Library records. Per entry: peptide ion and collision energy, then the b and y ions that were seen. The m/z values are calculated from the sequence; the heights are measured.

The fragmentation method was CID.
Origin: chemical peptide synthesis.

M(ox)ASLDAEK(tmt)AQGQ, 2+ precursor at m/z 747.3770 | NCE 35
1347.678 3 [b11],
1275.674 3 [y10],
1188.642 4 [y9],
1162.598 8 [b9],
1091.560 13 [b8],
1075.558 9 [y8],
960.531 9 [y7],
889.494 5 [y6],
760.451 12 [y5],
734.303 5 [b7],
674.342 100 [b11^2],
645.832 40 [b10^2],
638.341 8 [y10^2],
605.260 6 [b6],
594.825 1 [y9^2],
581.802 6 [b9^2],
546.284 12 [b8^2],
538.283 3 [y8^2],
534.223 6 [b5],
445.251 3 [y6^2],
419.196 1 [b4],
403.194 5 [y4],
332.156 5 [y3],
306.112 3 [b3]

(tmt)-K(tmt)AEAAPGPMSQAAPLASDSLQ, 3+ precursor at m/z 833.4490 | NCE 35
1569.758 6 [y16],
1415.683 1 [y14],
1187.590 3 [y12],
1176.635 38 [b20^2],
1120.093 11 [b19^2],
1100.558 2 [y11],
1083.656 3 [b7],
1076.577 7 [b18^2],
1019.064 10 [b17^2],
975.548 21 [b16^2],
972.500 7 [y10],
940.029 30 [b15^2],
929.582 22 [b5],
901.463 19 [y9],
883.487 3 [b14^2],
858.545 5 [b4],
834.961 3 [b13^2],
799.442 100 [b12^2],
787.508 5 [b3],
763.924 27 [b11^2],
733.373 2 [y7],
699.894 9 [b10^2],
658.465 2 [b2],
656.378 16 [b9^2],
620.289 8 [y6],
590.858 2 [b8^2],
587.428 3 [b1],
549.251 7 [y5],
542.332 5 [b7^2],
465.295 30 [b5^2],
462.219 1 [y4],
429.776 5 [b4^2],
394.258 4 [b3^2],
347.193 1 [y3]

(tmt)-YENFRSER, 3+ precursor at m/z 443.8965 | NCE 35
783.387 6 [b4],
636.319 27 [b3],
578.285 100 [b7^2],
547.295 1 [y4],
522.276 41 [b2],
513.764 9 [b6^2],
470.248 13 [b5^2],
469.228 6 [y7^2],
404.707 63 [y6^2],
393.234 20 [b1],
391.194 39 [y3],
347.685 8 [y5^2],
304.162 4 [y2],
274.151 2 [y4^2],
175.119 24 [y1]

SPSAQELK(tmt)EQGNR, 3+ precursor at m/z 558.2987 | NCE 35
793.428 4 [y12^2],
749.889 6 [b12^2],
744.902 100 [y11^2],
713.346 14 [b7],
701.386 60 [y10^2],
692.867 4 [b11^2],
665.867 44 [y9^2],
664.356 14 [b10^2],
603.284 30 [y5],
601.838 56 [y8^2],
600.262 18 [b6],
537.317 88 [y7^2],
535.806 44 [b8^2],
480.775 32 [y6^2],
474.242 16 [y4],
471.220 10 [b5],
346.183 18 [y3],
343.161 4 [b4],
272.124 4 [b3],
185.092 6 [b2],
175.119 2 [y1]

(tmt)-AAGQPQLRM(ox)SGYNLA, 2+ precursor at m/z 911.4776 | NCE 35
1265.631 40 [y11],
866.954 60 [b14^2],
810.412 100 [b13^2],
557.324 80 [b4]

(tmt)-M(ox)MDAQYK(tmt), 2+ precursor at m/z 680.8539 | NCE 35
985.432 11 [b6],
984.502 14 [y6],
853.462 10 [y5],
822.369 5 [b5],
738.435 100 [y4],
694.310 2 [b4],
667.398 6 [y3],
623.273 44 [b3],
539.339 12 [y2],
508.246 3 [b2],
377.206 8 [b1],
376.276 12 [y1]

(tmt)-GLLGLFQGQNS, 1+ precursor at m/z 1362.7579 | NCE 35
1257.715 92 [b10],
1143.672 79 [b9],
1076.573 3 [y10],
1015.614 29 [b8],
963.489 6 [y9],
958.592 100 [b7],
850.405 3 [y8],
830.534 72 [b6],
793.384 1 [y7],
683.465 74 [b5],
680.300 4 [y6],
570.381 46 [b4],
533.231 2 [y5],
513.360 25 [b3],
400.276 9 [b2]

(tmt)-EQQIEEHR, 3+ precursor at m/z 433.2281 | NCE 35
986.499 1 [b6],
857.457 2 [b5],
728.414 12 [b4],
683.347 18 [y5],
615.330 72 [b3],
570.263 100 [y4],
562.283 8 [b7^2],
487.271 22 [b2],
470.236 1 [y7^2],
441.220 19 [y3],
406.206 6 [y6^2],
359.213 7 [b1],
342.177 30 [y5^2],
312.178 21 [y2],
285.635 8 [y4^2],
221.114 4 [y3^2],
175.119 12 [y1],
156.593 4 [y2^2]